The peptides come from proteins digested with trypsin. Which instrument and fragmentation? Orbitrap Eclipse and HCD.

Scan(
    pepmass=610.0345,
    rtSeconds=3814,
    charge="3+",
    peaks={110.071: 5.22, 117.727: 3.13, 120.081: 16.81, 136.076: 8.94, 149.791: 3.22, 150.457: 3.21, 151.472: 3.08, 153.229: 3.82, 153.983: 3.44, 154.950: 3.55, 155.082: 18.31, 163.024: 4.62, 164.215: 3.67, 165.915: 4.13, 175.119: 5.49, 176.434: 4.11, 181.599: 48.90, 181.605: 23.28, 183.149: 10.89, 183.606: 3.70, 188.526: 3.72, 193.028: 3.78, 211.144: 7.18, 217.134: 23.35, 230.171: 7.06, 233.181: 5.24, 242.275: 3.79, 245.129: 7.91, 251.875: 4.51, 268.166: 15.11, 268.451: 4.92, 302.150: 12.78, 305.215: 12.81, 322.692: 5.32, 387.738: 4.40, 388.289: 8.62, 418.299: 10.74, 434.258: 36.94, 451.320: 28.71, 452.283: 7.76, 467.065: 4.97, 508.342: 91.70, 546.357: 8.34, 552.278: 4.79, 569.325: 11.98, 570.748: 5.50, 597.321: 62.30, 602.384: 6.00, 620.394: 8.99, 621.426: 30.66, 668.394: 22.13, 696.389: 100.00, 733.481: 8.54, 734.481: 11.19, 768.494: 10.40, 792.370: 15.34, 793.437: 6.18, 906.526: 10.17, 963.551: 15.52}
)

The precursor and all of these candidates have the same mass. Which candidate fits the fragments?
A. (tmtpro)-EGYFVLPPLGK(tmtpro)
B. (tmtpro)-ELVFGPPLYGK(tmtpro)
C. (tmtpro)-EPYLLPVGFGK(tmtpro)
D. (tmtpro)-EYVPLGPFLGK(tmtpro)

Option: D; peptide: (tmtpro)-EYVPLGPFLGK(tmtpro). The b and y ions that match come to 4 for A, 3 for B, 3 for C and 10 for D.

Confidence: 99%
Fragment ions: 451.320 [y1]; 508.342 [y2]; 621.426 [y3]; 768.494 [y4]; 434.258 [b1]; 597.321 [b2]; 696.389 [b3]; 793.437 [b4]; 906.526 [b5]; 963.551 [b6]; 569.325 [a2]; 668.394 [a3]; 155.082 [GP internal]; 183.149 [PL-CO internal]; 211.144 [PL internal]; 217.134 [PF-CO internal]; 245.129 [PF internal]; 268.166 [PLG internal]; 302.150 [GPF internal]; 120.081 [imm(F)]; 136.076 [imm(Y)]; 305.215 [whole tag]